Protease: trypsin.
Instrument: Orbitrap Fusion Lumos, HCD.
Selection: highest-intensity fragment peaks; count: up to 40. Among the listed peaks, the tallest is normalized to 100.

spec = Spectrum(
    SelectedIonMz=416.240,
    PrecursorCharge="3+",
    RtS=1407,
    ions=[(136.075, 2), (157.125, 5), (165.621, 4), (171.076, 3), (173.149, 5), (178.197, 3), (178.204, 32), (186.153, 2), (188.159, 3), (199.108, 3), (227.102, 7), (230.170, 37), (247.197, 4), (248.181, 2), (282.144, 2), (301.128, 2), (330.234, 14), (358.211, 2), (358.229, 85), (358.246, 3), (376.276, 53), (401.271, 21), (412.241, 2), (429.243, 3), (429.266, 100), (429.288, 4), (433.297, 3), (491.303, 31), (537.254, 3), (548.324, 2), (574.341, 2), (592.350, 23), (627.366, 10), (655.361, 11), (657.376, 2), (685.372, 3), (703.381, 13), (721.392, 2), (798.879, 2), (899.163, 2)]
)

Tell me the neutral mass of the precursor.
Mass (neutral) 1245.698 Da, computed as (m/z − 1.00728) × 3.

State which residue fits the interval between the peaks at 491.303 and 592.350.
Measured gap 101.047 versus residue mass 101.048: a match to threonine (T).

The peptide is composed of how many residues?
The peptide is 7 residues long.

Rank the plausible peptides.
* (+229.16)-QAPETDK(+229.16) - 0.99

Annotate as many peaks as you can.
429.266: b2
358.229: b1
376.276: y1
230.170: tag ion
491.303: y2
592.350: y3
401.271: a2
330.234: a1
703.381: y4-H2O
655.361: b4
627.366: a4
227.102: internal PE
199.108: internal PE-CO
574.341: y3-H2O
721.392: y4
412.241: b2-NH3

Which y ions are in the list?
y1, y2, y3 and y4.

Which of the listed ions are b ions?
b1, b2 and b4.